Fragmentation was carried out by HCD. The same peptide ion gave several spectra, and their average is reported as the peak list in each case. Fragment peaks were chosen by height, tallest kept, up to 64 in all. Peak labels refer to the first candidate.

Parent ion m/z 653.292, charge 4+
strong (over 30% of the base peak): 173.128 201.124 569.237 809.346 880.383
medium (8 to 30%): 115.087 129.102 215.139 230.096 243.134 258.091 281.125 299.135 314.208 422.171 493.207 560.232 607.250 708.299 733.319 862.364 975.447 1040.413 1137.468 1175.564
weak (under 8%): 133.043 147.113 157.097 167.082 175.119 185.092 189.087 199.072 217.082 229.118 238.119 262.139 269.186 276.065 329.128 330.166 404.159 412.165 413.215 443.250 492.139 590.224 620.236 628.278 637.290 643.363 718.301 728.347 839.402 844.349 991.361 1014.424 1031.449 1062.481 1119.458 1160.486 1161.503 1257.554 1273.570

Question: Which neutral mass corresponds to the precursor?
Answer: 2609.139 Da, the result of (m/z minus 1.00728) times 4.

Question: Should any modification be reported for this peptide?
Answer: Yes, report carbamidomethylation on C8, carbamidomethylation on C15 and carbamidomethylation on C21.

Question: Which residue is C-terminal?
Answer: Lysine, written K.

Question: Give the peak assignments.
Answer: y1-H2O+ (129.102), Imm-C(cam) (133.043), y1+ (147.113), internal PS-CO (157.097), internal PS-H2O (167.082), a2+ (173.128), internal PS (185.092), internal ES-CO (189.087), internal ES-H2O (199.072), b2+ (201.124), internal LE-CO (215.139), internal ES (217.082), internal PC[Carbamidomethyl]-CO (230.096), internal LE (243.134), internal PC[Carbamidomethyl] (258.091), y2+ (262.139), internal DC[Carbamidomethyl] (276.065), internal PSN-H2O (281.125), internal PSN (299.135), b3+ (314.208), internal PC[Carbamidomethyl]A (329.128), internal LES (330.166), y3-H2O+ (404.159), y3+ (422.171), b4+ (443.250), internal SEDC[Carbamidomethyl] (492.139), y4+ (493.207), y10-H2O++ (560.232), y10++ (569.237), y5-NH3+ (590.224), y5+ (607.250), y6+ (708.299), y13++ (718.301), b13-H2O++ (728.347), y7+ (809.346), y8-H2O+ (862.364), y8+ (880.383), y9+ (1040.413), b9+ (1062.481), y10-H2O+ (1119.458), y10+ (1137.468), b10+ (1175.564)

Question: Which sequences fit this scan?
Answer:
1. SLLESEDC[Carbamidomethyl]KLPSNPC[Carbamidomethyl]ATTNAC[Carbamidomethyl]DK, confident

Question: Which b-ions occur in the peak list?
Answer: b2, b3, b4, b9 and b10.

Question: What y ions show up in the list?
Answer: y1, y2, y3, y4, y5, y6, y7, y8, y9, y10 and y13.

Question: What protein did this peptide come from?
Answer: Keratin, type I cuticular Ha3-I (KRT33A, O76009), residues 358 to 380.

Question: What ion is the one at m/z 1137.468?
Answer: m/z 1137.468 is y10+: the last 10 residues (PCATTNACDK), charge 1+.